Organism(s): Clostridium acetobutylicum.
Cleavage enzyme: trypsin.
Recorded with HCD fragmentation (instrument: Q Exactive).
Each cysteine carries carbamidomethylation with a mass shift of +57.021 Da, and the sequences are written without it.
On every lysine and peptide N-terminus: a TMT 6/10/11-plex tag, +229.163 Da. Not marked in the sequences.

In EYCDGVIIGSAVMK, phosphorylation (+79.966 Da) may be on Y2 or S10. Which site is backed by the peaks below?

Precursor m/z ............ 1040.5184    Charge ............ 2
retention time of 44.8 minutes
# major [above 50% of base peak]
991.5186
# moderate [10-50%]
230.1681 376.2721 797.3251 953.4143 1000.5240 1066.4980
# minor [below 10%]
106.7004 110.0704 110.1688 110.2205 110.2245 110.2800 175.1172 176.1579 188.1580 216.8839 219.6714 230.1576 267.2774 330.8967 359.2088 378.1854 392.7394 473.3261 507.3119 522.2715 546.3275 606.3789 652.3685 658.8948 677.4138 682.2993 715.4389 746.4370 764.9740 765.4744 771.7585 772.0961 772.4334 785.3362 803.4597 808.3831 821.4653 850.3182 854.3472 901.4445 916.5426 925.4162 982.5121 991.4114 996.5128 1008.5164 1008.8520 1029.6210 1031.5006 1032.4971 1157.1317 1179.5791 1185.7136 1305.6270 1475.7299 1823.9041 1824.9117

The site is S10, and the peptide is written EYCDGVIIGS[+79.9663]AVMK. Modification at S10 explains b4 at 797.3251, b6 at 953.4143 and b7 at 1066.4980; modification at Y2 does not.

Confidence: high
Peaks accounted for: 376.2721 y1 | 507.3119 y2 | 606.3789 y3 | 677.4138 y4 | 359.2088 b1 | 522.2715 b2 | 682.2993 b3 | 797.3251 b4 | 854.3472 b5 | 953.4143 b6 | 1066.4980 b7 | 1179.5791 b8 | 746.4370 y5-98 | 803.4597 y6-98 | 916.5426 y7-98 | 996.5128 y7-18 | 1029.6210 y8-98 | 1185.7136 y10-98 | 1305.6270 b10-98 | 1475.7299 b12-98 | 925.4162 a6 | 991.5186 p-98^2 | 1031.5006 p-18^2 | 230.1681 tag ion